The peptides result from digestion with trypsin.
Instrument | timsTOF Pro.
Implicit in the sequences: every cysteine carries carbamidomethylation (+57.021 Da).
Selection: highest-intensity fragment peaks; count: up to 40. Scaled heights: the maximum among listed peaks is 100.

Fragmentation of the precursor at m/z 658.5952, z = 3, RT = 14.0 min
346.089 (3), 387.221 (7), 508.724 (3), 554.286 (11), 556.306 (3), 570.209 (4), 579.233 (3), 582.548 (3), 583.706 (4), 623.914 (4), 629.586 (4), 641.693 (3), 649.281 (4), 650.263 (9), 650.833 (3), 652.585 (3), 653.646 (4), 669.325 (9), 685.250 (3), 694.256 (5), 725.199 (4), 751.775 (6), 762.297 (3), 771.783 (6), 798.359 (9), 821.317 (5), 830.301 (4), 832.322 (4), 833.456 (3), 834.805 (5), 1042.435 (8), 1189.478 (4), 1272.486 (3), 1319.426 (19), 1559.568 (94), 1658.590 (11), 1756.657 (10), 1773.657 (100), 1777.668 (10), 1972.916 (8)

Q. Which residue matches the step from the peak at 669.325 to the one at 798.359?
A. A difference of 129.034 is observed; it matches glutamate (E), residue mass 129.043.

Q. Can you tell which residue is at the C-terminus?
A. Lysine, written K.

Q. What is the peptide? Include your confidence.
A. SIDVGDDDDDEEDGGHVGK
Confidence: very high, 99%

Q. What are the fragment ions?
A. 669.325: y7, 798.359: y8, 1042.435: y10, 579.233: y11 2+, 1272.486: y12, 694.256: y13 2+, 751.775: y14 2+, 1559.568: y15, 1773.657: y17, 629.586: y18 3+, 685.250: y13-H2O 2+, 771.783: y15-NH3 2+, 821.317: y16-NH3 2+, 652.585: precursor-H2O 3+